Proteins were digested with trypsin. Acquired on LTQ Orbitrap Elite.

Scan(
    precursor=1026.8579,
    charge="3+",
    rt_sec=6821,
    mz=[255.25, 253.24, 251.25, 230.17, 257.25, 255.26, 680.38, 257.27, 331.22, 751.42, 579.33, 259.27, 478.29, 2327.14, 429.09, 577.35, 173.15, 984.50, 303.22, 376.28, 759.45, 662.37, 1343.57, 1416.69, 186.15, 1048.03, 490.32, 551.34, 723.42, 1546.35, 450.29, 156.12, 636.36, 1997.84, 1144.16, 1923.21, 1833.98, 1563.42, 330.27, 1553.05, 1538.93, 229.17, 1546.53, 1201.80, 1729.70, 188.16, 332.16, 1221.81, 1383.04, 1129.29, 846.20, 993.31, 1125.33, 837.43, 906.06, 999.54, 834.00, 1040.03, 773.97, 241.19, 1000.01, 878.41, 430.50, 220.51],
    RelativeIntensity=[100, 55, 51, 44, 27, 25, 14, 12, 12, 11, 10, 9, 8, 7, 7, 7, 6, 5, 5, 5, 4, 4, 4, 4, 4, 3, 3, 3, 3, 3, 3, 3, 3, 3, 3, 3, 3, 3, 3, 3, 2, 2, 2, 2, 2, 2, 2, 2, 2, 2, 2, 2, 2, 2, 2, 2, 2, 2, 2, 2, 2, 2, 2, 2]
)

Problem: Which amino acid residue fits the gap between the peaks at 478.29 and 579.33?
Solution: The spacing comes out at 101.04. That corresponds to threonine (T), residue mass 101.05.

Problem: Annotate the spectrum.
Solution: {"230.17": "intact tag", "680.38": "b4", "331.22": "b1", "751.42": "b5", "579.33": "b3", "478.29": "b2", "577.35": "y3", "984.50": "y6", "303.22": "a1", "376.28": "y1", "662.37": "b4-H2O", "1048.03": "b15^2+", "490.32": "y2", "551.34": "a3", "723.42": "a5", "450.29": "a2", "1833.98": "b13-NH3", "837.43": "y5"}

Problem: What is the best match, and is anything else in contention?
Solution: (+229.16)-TFTTAPSTVNK(+229.16)EDEDFMESNK(+229.16)
Match confidence: 99%

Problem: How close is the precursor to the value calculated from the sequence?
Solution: Expected m/z 1026.8563; deviation +1.5 ppm.

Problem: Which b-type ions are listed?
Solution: b1, b2, b3, b4, b5 and b15.